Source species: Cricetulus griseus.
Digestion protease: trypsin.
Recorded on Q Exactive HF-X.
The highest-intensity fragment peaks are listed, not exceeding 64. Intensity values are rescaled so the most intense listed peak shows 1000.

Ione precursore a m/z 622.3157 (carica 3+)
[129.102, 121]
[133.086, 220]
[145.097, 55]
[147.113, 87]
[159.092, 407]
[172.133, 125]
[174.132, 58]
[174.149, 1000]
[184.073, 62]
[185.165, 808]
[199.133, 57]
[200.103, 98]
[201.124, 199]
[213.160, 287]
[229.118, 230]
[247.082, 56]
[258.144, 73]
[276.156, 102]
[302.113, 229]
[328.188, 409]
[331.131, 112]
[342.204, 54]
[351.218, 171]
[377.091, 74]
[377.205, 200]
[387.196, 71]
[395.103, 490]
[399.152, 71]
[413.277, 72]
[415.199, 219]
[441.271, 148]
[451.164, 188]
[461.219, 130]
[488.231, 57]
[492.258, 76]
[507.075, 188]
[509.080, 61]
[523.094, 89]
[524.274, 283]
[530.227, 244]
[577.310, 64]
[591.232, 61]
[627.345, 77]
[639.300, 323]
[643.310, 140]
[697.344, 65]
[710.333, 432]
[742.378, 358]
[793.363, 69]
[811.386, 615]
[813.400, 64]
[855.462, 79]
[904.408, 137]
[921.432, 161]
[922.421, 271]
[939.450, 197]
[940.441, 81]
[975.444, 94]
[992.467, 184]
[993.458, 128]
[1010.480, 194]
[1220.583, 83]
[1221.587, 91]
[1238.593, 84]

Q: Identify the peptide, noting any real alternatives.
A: VIDLWDLAQTAN(deam)FTEK, 99%

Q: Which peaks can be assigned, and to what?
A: y1-H2O = 129.102, y1 = 147.113, immonium W = 159.092, a2 = 185.165, internal AQ = 200.103, internal ID-CO = 201.124, b2 = 213.160, internal ID = 229.118, y2-H2O = 258.144, y2 = 276.156, internal WD = 302.113, b3 = 328.188, internal IDL = 342.204, y3 = 377.205, a4 = 413.277, internal DLW = 415.199, b4 = 441.271, y8-H2O(2+) = 461.219, y4 = 524.274, internal DLWD = 530.227, b5 = 627.345, y5 = 639.300, y6 = 710.333, b6 = 742.378, y7 = 811.386, b7 = 855.462, y8-H2O = 921.432, y8-NH3 = 922.421, y8 = 939.450, y9-H2O = 992.467, y9-NH3 = 993.458, y9 = 1010.480, y11-H2O = 1220.583, y11-H2O isotope = 1221.587, y11 = 1238.593

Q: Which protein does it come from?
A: Alpha-2-macroglobulin receptor-associated protein (Lrpap1, A0A8C2MNG9), residues 260 to 275 (shared; other genes: 1).

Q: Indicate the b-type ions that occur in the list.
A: b2, b3, b4, b5, b6 and b7.

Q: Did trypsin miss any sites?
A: No, none.